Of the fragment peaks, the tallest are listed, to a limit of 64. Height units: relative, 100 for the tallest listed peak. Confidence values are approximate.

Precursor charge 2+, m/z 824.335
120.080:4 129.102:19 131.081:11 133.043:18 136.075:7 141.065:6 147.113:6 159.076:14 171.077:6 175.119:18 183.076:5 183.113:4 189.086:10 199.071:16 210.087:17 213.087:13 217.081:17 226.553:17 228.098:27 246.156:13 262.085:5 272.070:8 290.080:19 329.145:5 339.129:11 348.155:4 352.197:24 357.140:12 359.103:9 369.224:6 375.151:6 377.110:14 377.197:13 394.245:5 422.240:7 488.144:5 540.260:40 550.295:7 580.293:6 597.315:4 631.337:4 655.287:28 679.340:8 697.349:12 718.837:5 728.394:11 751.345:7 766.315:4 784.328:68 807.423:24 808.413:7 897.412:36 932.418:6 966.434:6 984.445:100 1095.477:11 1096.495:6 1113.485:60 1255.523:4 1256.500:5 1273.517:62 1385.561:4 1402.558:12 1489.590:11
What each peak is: {"175.12": "y1", "246.16": "y2", "377.20": "y3", "540.26": "y4", "655.29": "y5", "784.33": "y6", "897.41": "y7", "984.45": "y8", "1113.49": "y9", "1273.52": "y10", "1402.56": "y11", "1489.59": "y12", "159.08": "b2", "375.15": "b4", "766.32": "y6-H2O", "966.43": "y8-H2O", "1095.48": "y9-H2O", "1256.50": "y10-NH3", "141.07": "b2-H2O", "228.10": "b3-H2O", "357.14": "b4-H2O", "131.08": "a2", "171.08": "internal TS-H2O", "189.09": "internal TS", "199.07": "internal SE-H2O", "217.08": "internal SE", "262.09": "internal EC[+57.0215]-CO", "272.07": "internal EC[+57.0215]-H2O", "290.08": "internal EC[+57.0215]", "359.10": "internal SEC[+57.0215]-H2O", "377.11": "internal SEC[+57.0215]", "133.04": "imm C(cam)", "136.08": "imm Y"}
Proposed peptides:
1. GTSEC[+57.0215]ESIEDYMAR, 99%
PTMs: carbamidomethylation on C5
Calculated monoisotopic mass: 1646.6552 Da
Explained intensity: 72%
Backbone bonds with an ion: 12 of 13
Organism: Fervidobacterium pennivorans

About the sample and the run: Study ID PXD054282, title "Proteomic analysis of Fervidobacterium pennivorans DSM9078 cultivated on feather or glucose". The sample under study is from Fervidobacterium pennivorans DSM 9078. Conditions of this sample: strain: DSM 9078; genome: CP003260. Peptides were generated by digestion with trypsin. Instrument: Orbitrap Exploris 480.